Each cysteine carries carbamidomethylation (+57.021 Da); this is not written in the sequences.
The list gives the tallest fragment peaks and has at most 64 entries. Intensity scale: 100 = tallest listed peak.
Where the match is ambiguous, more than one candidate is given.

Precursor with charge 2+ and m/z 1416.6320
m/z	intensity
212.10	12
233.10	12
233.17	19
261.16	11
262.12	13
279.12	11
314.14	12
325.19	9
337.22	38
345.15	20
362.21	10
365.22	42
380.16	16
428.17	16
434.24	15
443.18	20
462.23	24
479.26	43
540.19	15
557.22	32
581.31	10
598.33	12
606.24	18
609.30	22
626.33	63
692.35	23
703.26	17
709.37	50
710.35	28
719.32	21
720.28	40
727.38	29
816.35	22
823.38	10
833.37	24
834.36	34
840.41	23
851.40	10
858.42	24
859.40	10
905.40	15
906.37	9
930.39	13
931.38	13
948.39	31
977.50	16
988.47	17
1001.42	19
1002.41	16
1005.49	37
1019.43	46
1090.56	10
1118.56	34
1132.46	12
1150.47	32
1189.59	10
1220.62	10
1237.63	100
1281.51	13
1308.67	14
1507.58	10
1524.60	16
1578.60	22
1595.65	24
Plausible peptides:
1. NPTDEYLDAMMNEAPGPINFTMFLT: 0.90
PTMs: none
Formula: C125H186N28O41S3
Explained intensity: 61%
Cleavages seen: 11 of 24
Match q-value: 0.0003
Protein: Myosin regulatory light chain 12A (MYL12A, P19105)
Species: Homo sapiens
Cleavage: one end was not made by the enzyme
Order not shown by the fragments: N1-P2, T3-D4, N12-E13, P15-T25
Peak assignments:
212.10: b2
233.10: int(TM)
233.17: int(FL-CO)
261.16: int(FL)
262.12: int(NF)
279.12: int(MF)
314.14: int(PTD)
325.19: int(PIN)
362.21: y3-H2O
365.22: int(PGPI)
380.16: int(FTM)
428.17: b4
443.18: int(PTDE)
479.26: int(PGPIN)
540.19: b5-NH3
557.22: b5
606.24: int(PTDEY)
626.33: int(PGPINF)
703.26: b6-NH3
720.28: b6
816.35: b7-NH3
833.37: b7
930.39: b8-H2O
931.38: b8-NH3
948.39: b8
1001.42: b9-H2O
1002.41: b9-NH3
1019.43: b9
1132.46: b10-H2O
1150.47: b10
1220.62: y11-NH3
1237.63: y11
1281.51: b11
1308.67: y12
1507.58: b13-NH3
1524.60: b13
1578.60: b14-NH3
1595.65: b14

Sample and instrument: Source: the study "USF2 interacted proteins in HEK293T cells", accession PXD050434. In terms of species, the sample is from Homo sapiens. Conditions of this sample: strain: HEK293T; material: cells; genotype: overexpression of GFP-USF2; treatment: GFP-Trap pull-down (bait GFP-USF2); extract: GFP-Trap eluate. Proteins were cut into peptides with trypsin. Precursors were fragmented using HCD; instrument: Orbitrap Exploris 240.